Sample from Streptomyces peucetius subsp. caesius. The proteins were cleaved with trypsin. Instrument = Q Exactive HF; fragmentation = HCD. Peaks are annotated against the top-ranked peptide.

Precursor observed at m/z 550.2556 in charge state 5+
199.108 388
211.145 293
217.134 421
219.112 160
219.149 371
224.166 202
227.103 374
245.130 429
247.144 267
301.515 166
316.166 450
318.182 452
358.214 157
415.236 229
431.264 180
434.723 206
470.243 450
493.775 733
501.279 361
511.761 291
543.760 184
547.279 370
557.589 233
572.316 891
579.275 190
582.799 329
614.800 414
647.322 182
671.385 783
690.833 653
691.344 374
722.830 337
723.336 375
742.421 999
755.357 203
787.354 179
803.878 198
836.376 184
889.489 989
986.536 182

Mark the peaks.
434.723 y(7)²⁺ | 470.243 y(8)²⁺ +A | 543.760 y(9)²⁺ +M(ox) | 579.275 y(10)²⁺ +A | 614.800 y(11)²⁺ +A | 722.830 y(13)²⁺ +SE | 787.354 y(14)²⁺ +E | 557.589 y(15)³⁺ +P | 247.144 b(2) +FV | 318.182 b(3) +A | 431.264 b(4) +L | 691.344 b(6) +ME | 511.761 y(9)-CH4SO²⁺ | 547.279 y(10)-CH4SO²⁺ | 582.799 y(11)-CH4SO²⁺ | 690.833 y(13)-CH4SO²⁺ | 755.357 y(14)-CH4SO²⁺ | 219.149 a(2) | 316.166 internal-ALM | 415.236 internal-VALM | 723.336 y(13)²⁺ 13C

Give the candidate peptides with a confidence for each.
* FVALMEAGEEPESEAAM(ox)AAAEEHRR (prob. 0.99)
Probably mixed in: LPFAVAATGPR, 2+, precursor 550.32. Ions: 211.145 b(2) | 358.214 b(3) | 501.279 y(5) | 572.316 y(6) | 671.385 y(7) | 742.421 y(8) | 889.489 y(9) | 986.536 y(10)